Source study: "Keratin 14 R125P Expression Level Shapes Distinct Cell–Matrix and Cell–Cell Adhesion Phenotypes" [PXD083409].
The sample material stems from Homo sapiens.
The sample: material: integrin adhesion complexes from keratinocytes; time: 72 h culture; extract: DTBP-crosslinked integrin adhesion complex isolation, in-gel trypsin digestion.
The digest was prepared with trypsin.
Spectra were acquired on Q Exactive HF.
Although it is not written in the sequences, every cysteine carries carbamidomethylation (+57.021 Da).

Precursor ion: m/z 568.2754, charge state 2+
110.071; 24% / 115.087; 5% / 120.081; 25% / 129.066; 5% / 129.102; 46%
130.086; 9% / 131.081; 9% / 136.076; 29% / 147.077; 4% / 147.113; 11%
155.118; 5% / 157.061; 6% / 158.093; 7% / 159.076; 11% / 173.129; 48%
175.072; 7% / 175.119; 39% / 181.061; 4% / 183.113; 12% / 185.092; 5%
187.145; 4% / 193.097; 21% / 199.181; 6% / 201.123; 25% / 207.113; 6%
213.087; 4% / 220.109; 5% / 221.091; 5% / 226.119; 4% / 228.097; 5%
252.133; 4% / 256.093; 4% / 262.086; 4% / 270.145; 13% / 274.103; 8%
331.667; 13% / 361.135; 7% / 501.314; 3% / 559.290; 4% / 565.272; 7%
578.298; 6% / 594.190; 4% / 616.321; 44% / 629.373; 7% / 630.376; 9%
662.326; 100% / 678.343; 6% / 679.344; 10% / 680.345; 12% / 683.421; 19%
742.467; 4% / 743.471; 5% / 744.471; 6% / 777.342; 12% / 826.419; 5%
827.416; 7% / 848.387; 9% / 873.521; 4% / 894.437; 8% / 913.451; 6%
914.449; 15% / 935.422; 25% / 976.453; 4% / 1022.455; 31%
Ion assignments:
120.081 → immonium F
129.066 → GA internal
131.081 → SA-CO internal
147.077 → SS-CO internal
157.061 → SS-H2O internal
158.093 → y1-NH3
159.076 → SA internal
173.129 → a2
175.072 → SS internal
175.119 → y1
183.113 → b2-H2O
185.092 → DP-CO internal
201.123 → b2
213.087 → DP internal
256.093 → SAD-H2O internal
270.145 → b3-H2O
274.103 → SAD internal
331.667 → y6^2+
361.135 → SSAD internal
565.272 → y5
662.326 → y6
848.387 → y8
935.422 → y9
1022.455 → y10
Candidates:
1. ISSADPS(fo)GAFR: 0.85
Modified residues: formylation on S7; Calculated monoisotopic mass: 1134.5306 Da; Precursor mass error: +5.0 ppm; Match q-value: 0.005; From protein: Laminin subunit beta-3 (LAMB3, Q13751); Position in protein: 706-716